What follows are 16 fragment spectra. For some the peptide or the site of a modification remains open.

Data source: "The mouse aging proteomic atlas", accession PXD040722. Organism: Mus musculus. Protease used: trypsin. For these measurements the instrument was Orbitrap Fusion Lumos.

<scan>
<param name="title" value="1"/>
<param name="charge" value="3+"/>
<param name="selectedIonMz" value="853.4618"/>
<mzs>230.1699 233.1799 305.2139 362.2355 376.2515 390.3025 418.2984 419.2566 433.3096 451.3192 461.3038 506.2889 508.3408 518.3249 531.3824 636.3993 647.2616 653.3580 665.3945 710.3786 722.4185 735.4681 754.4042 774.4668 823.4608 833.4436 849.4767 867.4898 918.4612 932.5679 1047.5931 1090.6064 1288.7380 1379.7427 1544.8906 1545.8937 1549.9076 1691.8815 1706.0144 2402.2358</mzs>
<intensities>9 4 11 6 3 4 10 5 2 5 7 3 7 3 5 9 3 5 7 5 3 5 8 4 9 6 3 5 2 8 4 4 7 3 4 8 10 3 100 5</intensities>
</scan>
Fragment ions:
451.3192,y1
508.3408,y2
636.3993,y4
735.4681,y5
1379.7427,y11
1691.8815,y14
419.2566,b1
506.2889,b2
653.3580,b3
754.4042,b4
867.4898,b5
433.3096,y1-H2O
849.4767,b5-H2O
305.2139,intact tag
Interpretation: [TMTpro]-NSFTIPSQPGIPEEVGAGK[TMTpro] + a sodium ion in place of a proton (+21.982 Da) (site open) [very likely]

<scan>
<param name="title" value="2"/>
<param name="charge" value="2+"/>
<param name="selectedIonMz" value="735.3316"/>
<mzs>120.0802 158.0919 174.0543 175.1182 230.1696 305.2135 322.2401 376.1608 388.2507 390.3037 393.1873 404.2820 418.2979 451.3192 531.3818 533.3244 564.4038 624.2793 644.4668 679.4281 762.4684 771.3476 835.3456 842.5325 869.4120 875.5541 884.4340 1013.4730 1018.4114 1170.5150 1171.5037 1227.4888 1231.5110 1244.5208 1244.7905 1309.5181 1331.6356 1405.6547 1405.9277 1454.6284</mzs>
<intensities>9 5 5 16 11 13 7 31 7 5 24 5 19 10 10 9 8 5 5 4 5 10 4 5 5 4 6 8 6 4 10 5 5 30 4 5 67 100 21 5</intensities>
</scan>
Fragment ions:
175.1182,y1
393.1873,y2
869.4120,y6
1018.4114,y7
835.3456,b4
158.0919,y1-NH3
376.1608,y2-NH3
624.2793,b3-CH4SO
771.3476,b4-CH4SO
884.4340,b5-CH4SO
1013.4730,b6-CH4SO
120.0802,imm F
305.2135,intact tag
Interpretation: [+304.2071]-M[+15.9949]C[+45.9877]SFLEW[+31.9898]R [toss-up]

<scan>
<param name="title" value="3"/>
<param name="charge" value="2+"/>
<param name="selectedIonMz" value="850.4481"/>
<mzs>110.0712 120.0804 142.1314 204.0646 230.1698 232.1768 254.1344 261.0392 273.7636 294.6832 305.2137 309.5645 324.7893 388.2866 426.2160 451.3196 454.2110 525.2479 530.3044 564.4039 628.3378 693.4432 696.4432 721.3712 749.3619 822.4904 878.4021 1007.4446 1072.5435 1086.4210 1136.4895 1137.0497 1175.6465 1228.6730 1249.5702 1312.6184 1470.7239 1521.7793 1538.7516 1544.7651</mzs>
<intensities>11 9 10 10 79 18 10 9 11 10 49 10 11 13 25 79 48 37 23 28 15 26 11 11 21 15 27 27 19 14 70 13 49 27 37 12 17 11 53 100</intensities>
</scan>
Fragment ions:
451.3196,y1
564.4039,y2
693.4432,y3
822.4904,y4
1175.6465,y7
454.2110,b1
525.2479,b2
749.3619,b4
878.4021,b5
1007.4446,b6
1136.4895,b7
1249.5702,b8
1228.6730,y8-H2O
426.2160,a1
721.3712,a4
305.2137,intact tag
Interpretation: [+304.2071]-C[+45.9877]AE[-18.0106]LEEELK[+304.2071] [toss-up]

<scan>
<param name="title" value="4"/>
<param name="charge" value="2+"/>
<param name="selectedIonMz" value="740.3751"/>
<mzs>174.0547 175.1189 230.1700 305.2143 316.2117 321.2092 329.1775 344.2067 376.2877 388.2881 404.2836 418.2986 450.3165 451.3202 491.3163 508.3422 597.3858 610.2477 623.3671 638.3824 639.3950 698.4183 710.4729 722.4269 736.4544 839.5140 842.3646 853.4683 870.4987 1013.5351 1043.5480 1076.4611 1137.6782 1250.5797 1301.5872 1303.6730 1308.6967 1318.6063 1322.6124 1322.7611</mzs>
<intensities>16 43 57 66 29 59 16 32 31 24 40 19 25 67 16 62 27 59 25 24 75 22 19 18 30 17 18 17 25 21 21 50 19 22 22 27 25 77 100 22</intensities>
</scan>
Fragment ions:
175.1189,y1
842.3646,y6
1076.4611,y8
404.2836,b1
491.3163,b2
638.3824,b3
853.4683,b5
1043.5480,b6
610.2477,y4-NH3
376.2877,a1
305.2143,intact tag
Interpretation: [+304.2071]-VSFSQW[+3.9949]LC[+45.9877]R [toss-up]

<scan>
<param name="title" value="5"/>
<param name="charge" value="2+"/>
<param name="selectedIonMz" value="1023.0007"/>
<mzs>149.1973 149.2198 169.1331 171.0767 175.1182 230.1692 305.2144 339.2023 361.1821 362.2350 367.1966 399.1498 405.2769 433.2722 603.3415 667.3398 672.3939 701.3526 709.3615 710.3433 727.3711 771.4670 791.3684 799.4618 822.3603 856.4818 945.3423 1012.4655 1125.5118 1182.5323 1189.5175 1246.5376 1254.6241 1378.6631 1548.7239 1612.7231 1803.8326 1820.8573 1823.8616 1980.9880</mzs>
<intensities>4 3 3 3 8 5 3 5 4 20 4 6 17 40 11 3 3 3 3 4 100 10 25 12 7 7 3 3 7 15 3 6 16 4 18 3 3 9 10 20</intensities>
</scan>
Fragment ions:
175.1182,y1
361.1821,y3
791.3684,y7
1189.5175,y11
1246.5376,y12
1612.7231,y16
362.2350,b1
433.2722,b2
603.3415,b4
799.4618,b6
856.4818,b7
1254.6241,b11
727.3711,y7-CH4SO
1012.4655,y10-CH4SO
1125.5118,y11-CH4SO
1182.5323,y12-CH4SO
1378.6631,y14-CH4SO
1548.7239,y16-CH4SO
405.2769,a2
771.4670,a6
367.1966,int. P[Oxidation]GPV
399.1498,int. P[Oxidation]P[Oxidation]GD
305.2144,intact tag
Interpretation: [TMTpro]-GAP[Oxidation]GPVGP[Oxidation]P[Oxidation]GDP[Oxidation]GLM[Oxidation]GER [toss-up]

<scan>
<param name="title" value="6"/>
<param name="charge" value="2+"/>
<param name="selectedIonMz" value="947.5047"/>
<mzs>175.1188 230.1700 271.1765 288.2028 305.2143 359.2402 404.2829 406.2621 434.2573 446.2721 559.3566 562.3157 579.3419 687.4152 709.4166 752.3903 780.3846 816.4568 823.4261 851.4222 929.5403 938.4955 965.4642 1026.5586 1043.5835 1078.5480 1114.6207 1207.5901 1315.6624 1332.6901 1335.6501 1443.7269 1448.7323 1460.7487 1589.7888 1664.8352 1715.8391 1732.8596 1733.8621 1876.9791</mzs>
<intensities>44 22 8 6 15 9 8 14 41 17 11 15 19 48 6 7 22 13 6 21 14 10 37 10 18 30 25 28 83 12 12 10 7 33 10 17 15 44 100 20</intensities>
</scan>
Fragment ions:
175.1188,y1
288.2028,y2
359.2402,y3
446.2721,y4
559.3566,y5
687.4152,y6
816.4568,y7
929.5403,y8
1043.5835,y9
1114.6207,y10
1332.6901,y11
1460.7487,y12
434.2573,b1
562.3157,b2
780.3846,b3
851.4222,b4
965.4642,b5
1078.5480,b6
1207.5901,b7
1335.6501,b8
1448.7323,b9
271.1765,y2-NH3
1026.5586,y9-NH3
1315.6624,y11-NH3
1443.7269,y12-NH3
1589.7888,b11-NH3
406.2621,a1
752.3903,a3
823.4261,a4
938.4955,p-H2O 2+
305.2143,intact tag
Interpretation: [TMTpro]-EQW[Dioxidation]ANLEQLSAIR [very likely]
PTMs: a TMTpro tag on the N-terminus and dioxidation on W3
Cleavages seen: 12 of 12
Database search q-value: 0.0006

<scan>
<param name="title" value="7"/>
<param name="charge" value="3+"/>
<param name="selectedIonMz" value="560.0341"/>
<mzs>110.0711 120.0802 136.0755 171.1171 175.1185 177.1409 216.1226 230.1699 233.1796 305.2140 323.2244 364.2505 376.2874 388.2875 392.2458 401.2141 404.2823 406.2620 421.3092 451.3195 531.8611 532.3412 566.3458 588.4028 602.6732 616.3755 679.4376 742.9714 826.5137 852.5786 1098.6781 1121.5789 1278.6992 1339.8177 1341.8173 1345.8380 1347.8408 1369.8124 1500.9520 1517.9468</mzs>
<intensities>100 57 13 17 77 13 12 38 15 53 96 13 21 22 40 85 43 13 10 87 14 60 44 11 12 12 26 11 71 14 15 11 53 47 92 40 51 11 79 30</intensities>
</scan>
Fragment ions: no ion series assigned
Interpretation: no confident match

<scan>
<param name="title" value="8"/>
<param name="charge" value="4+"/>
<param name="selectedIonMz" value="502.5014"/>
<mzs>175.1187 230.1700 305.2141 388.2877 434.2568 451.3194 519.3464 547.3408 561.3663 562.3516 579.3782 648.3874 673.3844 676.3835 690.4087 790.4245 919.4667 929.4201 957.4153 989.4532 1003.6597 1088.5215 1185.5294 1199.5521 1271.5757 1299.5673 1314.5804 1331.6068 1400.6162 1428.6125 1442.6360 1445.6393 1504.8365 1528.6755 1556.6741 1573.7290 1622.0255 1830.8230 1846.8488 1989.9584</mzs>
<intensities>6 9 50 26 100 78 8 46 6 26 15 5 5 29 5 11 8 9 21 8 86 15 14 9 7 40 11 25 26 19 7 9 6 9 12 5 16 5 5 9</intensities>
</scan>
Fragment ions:
451.3194,y1
579.3782,y2
989.4532,y5
1088.5215,y6
1331.6068,y8
1573.7290,y10
434.2568,b1
547.3408,b2
676.3835,b3
790.4245,b4
919.4667,b5
1185.5294,b7
1299.5673,b8
1428.6125,b9
1556.6741,b10
561.3663,y2-H2O
562.3516,y2-NH3
690.4087,y3-H2O
1199.5521,y7-H2O
1314.5804,y8-NH3
1442.6360,y9-H2O
519.3464,a2
648.3874,a3
1271.5757,a8
1400.6162,a9
1528.6755,a10
305.2141,intact tag
Interpretation: [TMTpro]-ELENEVENEQK[TMTpro] with a calcium ion in place of two protons (+37.947 Da); the site is not settled [very likely]

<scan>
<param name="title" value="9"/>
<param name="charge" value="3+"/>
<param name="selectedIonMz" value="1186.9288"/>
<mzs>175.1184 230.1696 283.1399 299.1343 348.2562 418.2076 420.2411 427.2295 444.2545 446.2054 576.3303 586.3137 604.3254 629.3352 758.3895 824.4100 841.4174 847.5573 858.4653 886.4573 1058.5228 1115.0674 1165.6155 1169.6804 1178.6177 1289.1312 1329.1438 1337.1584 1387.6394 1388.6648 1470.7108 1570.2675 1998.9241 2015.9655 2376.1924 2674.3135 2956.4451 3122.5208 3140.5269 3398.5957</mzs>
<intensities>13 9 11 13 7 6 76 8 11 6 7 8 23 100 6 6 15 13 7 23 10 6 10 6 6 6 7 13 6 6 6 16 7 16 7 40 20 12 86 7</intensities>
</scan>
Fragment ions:
175.1184,y1
444.2545,y4
629.3352,y6
841.4174,y8
2015.9655,y17
1337.1584,y23 2+
1570.2675,y28 2+
420.2411,b1
604.3254,b3
886.4573,b6
427.2295,y4-NH3
1998.9241,y17-NH3
3122.5208,y28-NH3
586.3137,b3-H2O
576.3303,a3
858.4653,a6
283.1399,int. PGQ
299.1343,int. PSN
446.2054,int. PSNF
Interpretation: [TMTpro]-DPSPGQPSNFIVPFQEQAW[Trp->Kynurenin]QRPDGQPATR [long shot]

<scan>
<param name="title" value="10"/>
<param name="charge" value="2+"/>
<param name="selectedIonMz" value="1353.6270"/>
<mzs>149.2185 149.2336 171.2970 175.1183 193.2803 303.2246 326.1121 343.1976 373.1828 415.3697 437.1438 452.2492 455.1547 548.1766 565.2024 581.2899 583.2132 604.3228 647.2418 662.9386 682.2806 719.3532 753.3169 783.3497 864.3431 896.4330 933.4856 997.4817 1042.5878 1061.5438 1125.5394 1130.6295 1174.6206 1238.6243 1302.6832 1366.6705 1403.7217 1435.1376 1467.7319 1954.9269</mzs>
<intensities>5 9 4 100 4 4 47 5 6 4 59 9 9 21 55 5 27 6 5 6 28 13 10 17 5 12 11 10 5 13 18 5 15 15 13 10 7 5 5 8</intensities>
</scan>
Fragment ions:
175.1183,y1
326.1121,y2
455.1547,y3
583.2132,y4
682.2806,y5
753.3169,y6
452.2492,b1
581.2899,b2
783.3497,b4
896.4330,b5
997.4817,b6
1125.5394,b7
1238.6243,b8
1366.6705,b9
1467.7319,b10
437.1438,y3-H2O
565.2024,y4-H2O
864.3431,y7-H2O
604.3228,b3-CH4SO
719.3532,b4-CH4SO
933.4856,b6-CH4SO
1061.5438,b7-CH4SO
1174.6206,b8-CH4SO
1302.6832,b9-CH4SO
1403.7217,b10-CH4SO
343.1976,int. LTQ
Interpretation: [+304.2071]-M[+15.9949]ESDLTQLQTEVEEAVQEC[+47.9847]R [toss-up]

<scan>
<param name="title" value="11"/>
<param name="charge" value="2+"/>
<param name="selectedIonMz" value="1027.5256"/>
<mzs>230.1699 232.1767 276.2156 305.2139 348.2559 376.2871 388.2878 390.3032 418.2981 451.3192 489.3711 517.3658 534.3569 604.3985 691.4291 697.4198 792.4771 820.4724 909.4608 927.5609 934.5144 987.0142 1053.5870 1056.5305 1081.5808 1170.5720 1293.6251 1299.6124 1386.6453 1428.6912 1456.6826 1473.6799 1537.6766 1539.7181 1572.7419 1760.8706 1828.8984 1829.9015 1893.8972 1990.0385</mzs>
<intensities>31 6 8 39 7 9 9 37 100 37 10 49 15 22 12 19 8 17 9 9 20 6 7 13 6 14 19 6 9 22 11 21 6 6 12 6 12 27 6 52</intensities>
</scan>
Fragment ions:
451.3192,y1
1537.6766,y10
418.2981,b1
517.3658,b2
604.3985,b3
691.4291,b4
820.4724,b5
934.5144,b6
1081.5808,b7
1293.6251,b9
1456.6826,b10
534.3569,y2-CH4SO
697.4198,y3-CH4SO
909.4608,y5-CH4SO
1056.5305,y6-CH4SO
1170.5720,y7-CH4SO
1299.6124,y8-CH4SO
1386.6453,y9-CH4SO
1473.6799,y10-CH4SO
1572.7419,y11-CH4SO
1539.7181,b11-CH4SO
390.3032,a1
489.3711,a2
792.4771,a5
1053.5870,a7
1428.6912,a10
305.2139,intact tag
Interpretation: [TMTpro]-LVSSENFD[Dehydrated]DYM[Oxidation]K[TMTpro] [toss-up]; else [TMTpro]-LVSSENFDD[Dehydrated]YM[Oxidation]K[TMTpro] [toss-up]

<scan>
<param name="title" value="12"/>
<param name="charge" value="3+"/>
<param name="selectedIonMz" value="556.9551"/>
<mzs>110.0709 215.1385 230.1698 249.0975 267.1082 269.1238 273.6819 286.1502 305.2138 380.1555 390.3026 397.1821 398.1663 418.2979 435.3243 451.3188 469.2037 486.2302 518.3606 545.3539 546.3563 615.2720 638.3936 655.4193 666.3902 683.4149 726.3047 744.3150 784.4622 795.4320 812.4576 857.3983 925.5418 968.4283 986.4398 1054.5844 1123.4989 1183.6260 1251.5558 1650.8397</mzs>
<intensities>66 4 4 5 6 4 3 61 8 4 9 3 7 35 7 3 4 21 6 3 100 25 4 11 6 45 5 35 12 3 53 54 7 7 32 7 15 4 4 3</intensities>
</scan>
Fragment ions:
286.1502,y2
486.2302,y4
615.2720,y5
744.3150,y6
857.3983,y7
986.4398,y8
1123.4989,y9
1251.5558,y10
418.2979,b1
546.3563,b2
683.4149,b3
812.4576,b4
925.5418,b5
1054.5844,b6
1183.6260,b7
269.1238,y2-NH3
397.1821,y3-H2O
398.1663,y3-NH3
469.2037,y4-NH3
726.3047,y6-H2O
968.4283,y8-H2O
666.3902,b3-NH3
795.4320,b4-NH3
390.3026,a1
518.3606,a2
655.4193,a3
784.4622,a4
249.0975,int. HE-H2O
267.1082,int. HE
110.0709,imm H
305.2138,intact tag
Interpretation: [TMTpro]-IQHELEEAEE[Dehydrated]R [toss-up]; else [TMTpro]-LQHELEEAEE[Dehydrated]R [toss-up]

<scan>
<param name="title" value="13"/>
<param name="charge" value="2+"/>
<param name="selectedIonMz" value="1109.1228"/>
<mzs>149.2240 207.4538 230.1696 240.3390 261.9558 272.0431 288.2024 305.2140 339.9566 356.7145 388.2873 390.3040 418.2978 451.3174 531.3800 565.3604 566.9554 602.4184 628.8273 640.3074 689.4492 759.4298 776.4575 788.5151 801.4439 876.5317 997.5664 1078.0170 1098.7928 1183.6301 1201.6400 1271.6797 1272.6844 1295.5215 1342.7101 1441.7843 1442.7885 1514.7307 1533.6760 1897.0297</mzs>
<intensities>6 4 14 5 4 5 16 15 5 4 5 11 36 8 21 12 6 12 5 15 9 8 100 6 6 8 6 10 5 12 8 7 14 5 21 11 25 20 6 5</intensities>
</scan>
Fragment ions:
451.3174,y1
565.3604,y2
776.4575,y4
418.2978,b1
531.3800,b2
602.4184,b3
689.4492,b4
788.5151,b5
1271.6797,b10
1342.7101,b11
1441.7843,b12
759.4298,y4-NH3
390.3040,a1
305.2140,intact tag
Interpretation: [TMTpro]-LIASVAD[Dehydrated]DEAAVPNNK[TMTpro] [long shot]; else [TMTpro]-LIASVADD[Dehydrated]EAAVPNNK[TMTpro] [long shot]; else [TMTpro]-LIASVADDE[Dehydrated]AAVPNNK[TMTpro] [long shot]

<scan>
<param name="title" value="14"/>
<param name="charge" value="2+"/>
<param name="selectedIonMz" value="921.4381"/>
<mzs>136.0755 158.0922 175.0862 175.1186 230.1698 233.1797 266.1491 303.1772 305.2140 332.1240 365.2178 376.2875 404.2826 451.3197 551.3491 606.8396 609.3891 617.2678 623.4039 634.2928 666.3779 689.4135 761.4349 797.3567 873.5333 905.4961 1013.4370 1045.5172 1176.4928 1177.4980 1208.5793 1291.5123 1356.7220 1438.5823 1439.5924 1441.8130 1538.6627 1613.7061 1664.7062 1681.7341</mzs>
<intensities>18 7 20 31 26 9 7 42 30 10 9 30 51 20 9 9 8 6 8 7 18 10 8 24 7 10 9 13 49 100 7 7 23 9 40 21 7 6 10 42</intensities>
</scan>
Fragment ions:
175.1186,y1
303.1772,y3
634.2928,y5
797.3567,y6
1013.4370,y8
1176.4928,y9
1291.5123,y10
1438.5823,y11
404.2826,b1
551.3491,b2
666.3779,b3
1045.5172,b6
1208.5793,b7
158.0922,y1-NH3
617.2678,y5-NH3
376.2875,a1
332.1240,int. W[Oxidation]E
136.0755,imm Y
305.2140,intact tag
Interpretation: [TMTpro]-VFDYSEYW[Oxidation]EGAR [likely]

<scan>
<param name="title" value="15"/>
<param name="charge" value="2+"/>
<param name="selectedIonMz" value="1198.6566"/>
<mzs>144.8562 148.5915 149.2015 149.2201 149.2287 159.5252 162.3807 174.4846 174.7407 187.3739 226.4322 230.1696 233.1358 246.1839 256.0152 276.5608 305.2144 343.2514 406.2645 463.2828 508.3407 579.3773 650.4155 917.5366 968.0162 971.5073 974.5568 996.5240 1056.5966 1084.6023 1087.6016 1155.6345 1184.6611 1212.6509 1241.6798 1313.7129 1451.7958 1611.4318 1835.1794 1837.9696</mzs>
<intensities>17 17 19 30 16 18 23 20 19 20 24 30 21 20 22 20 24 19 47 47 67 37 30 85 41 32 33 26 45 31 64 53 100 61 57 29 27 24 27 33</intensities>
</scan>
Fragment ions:
508.3407,y2
579.3773,y3
650.4155,y4
917.5366,y7
974.5568,y8
1087.6016,y9
1184.6611,y10
1241.6798,y11
406.2645,b1
463.2828,b2
971.5073,b8
1084.6023,b9
1155.6345,b10
1212.6509,b11
1056.5966,a9
305.2144,intact tag
Interpretation: [TMTpro]-TGPP[Oxidation]GPSGIAGPP[Oxidation]GPP[Oxidation]GAAGK[TMTpro] [toss-up]

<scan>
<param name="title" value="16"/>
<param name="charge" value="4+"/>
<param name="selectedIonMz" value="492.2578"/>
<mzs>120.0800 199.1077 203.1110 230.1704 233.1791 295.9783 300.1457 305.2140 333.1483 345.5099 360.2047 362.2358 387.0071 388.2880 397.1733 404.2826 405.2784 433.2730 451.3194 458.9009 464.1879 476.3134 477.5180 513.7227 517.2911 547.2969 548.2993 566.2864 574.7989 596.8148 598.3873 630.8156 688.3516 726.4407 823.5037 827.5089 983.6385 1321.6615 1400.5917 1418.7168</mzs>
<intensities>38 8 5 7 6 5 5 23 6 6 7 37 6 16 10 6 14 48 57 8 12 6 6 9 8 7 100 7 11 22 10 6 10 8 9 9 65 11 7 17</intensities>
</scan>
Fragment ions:
451.3194,y1
598.3873,y2
726.4407,y4
596.8148,y8 2+
1321.6615,y9
1418.7168,y10
362.2358,b1
433.2730,b2
548.2993,b3
405.2784,a2
120.0800,imm F
305.2140,intact tag
Interpretation: [TMTpro]-GADPEDVITGAFK[TMTpro] + a calcium ion in place of two protons (+37.947 Da) (site open) [very likely]